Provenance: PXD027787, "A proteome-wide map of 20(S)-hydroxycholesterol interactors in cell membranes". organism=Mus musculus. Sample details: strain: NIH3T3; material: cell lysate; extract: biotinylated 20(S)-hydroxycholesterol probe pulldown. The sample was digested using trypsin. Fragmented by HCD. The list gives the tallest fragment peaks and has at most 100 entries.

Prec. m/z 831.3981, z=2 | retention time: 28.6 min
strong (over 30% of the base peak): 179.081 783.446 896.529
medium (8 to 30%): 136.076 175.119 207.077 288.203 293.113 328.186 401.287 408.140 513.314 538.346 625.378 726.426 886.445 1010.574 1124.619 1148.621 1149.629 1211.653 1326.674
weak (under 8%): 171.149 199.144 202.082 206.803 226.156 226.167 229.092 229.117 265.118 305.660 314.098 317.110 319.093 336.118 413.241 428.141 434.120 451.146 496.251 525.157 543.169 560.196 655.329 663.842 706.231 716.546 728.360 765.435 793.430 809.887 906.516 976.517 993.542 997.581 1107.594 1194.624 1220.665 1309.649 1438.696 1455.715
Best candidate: [+43.0058]-YEDSNNLGTSHLLR
Estimated confidence: medium, 80%
Other contenders: something else [very low, 20%]
Interpreted peaks:
- 175.119: y1
- 288.203: y2
- 401.287: y3
- 538.346: y4
- 625.378: y5
- 726.426: y6
- 783.446: y7
- 896.529: y8
- 1010.574: y9
- 1124.619: y10
- 1211.653: y11
- 1326.674: y12
- 663.842: y12(2+)
- 1455.715: y13
- 728.360: y13(2+)
- 207.077: b1
- 336.118: b2
- 451.146: b3
- 765.435: y7-18
- 993.542: y9-17
- 1107.594: y10-17
- 1194.624: y11-17
- 1309.649: y12-17
- 655.329: y12-17(2+)
- 1438.696: y13-17
- 179.081: a1
- 202.082: int(SN)
- 229.092: int(NN)
- 317.110: int(DSN)
- 136.076: Y immonium